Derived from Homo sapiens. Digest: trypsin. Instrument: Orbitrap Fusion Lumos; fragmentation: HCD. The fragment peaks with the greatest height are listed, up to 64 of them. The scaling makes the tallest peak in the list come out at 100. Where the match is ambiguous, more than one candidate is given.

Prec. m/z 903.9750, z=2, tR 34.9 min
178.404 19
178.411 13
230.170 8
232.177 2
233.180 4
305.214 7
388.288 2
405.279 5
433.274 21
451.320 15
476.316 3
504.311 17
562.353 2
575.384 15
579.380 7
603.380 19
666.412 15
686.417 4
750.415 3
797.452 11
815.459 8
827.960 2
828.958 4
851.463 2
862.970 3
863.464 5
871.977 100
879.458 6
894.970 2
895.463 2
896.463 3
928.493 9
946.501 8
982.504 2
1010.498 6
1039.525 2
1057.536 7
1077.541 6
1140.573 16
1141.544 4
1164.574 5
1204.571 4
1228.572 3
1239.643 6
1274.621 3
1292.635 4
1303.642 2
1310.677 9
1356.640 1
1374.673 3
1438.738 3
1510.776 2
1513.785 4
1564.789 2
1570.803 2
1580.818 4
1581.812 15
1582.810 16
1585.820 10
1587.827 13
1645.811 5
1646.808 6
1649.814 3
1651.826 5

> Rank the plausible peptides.
* (+304.21)-QAVM(+15.99)EMMSQK(+304.21) (0.99)

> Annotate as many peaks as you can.
305.214	tag ion
405.279	a1
433.274	b1
451.320	y1
476.316	a2
504.311	b2
562.353	y2-NH3
575.384	a3
579.380	y2
603.380	b3
666.412	y3
686.417	b4-CH4SO
750.415	b4
797.452	y4
815.459	b5-CH4SO
851.463	a5
871.977	precursor-CH4SO(2+)
879.458	b5
894.970	precursor-H2O(2+)
895.463	precursor-NH3(2+)
928.493	y5
946.501	b6-CH4SO
982.504	a6
1010.498	b6
1039.525	y6-H2O
1057.536	y6
1077.541	b7-CH4SO
1140.573	y7-CH4SO
1141.544	b7
1164.574	b8-CH4SO
1204.571	y7
1228.572	b8
1239.643	y8-CH4SO
1292.635	b9-CH4SO
1303.642	y8
1310.677	y9-CH4SO
1356.640	b9
1374.673	y9

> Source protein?
Prefoldin subunit 5 (PFDN5, Q99471), residues 129 to 138.

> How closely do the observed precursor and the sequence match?
The calculated m/z comes out at 903.9740, for an error of +1.1 ppm.